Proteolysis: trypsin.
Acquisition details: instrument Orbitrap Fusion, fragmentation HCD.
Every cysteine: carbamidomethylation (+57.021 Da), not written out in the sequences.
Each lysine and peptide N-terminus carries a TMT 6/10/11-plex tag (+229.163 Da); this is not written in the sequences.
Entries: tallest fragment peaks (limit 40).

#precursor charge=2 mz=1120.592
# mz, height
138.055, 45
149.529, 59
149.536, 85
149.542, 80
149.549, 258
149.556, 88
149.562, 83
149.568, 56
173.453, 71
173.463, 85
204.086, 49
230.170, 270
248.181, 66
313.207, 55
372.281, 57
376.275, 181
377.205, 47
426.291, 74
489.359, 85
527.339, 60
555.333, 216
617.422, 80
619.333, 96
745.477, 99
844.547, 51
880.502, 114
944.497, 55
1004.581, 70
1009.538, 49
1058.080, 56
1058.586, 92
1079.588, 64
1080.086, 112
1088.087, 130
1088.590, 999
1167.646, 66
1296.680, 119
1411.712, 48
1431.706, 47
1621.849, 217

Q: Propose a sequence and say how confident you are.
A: M[Oxidation]IEPIDEYCVQQLK
Match probability: 99%

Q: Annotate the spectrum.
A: 376.275 y1+, 489.359 y2+, 617.422 y3+, 745.477 y4+, 844.547 y5+, 1004.581 y6+, 1167.646 y7+, 1296.680 y8+, 1411.712 y9+, 1621.849 y11+, 377.205 b1+, 619.333 b3+, 944.497 b6+, 426.291 b2-CH4SO+, 555.333 b3-CH4SO+, 880.502 b6-CH4SO+, 1009.538 b7-CH4SO+, 1431.706 b10-CH4SO+, 1088.590 prec-CH4SO++, 230.170 intact tag

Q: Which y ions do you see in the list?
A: y1, y2, y3, y4, y5, y6, y7, y8, y9 and y11.

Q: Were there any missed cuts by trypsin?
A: None were missed.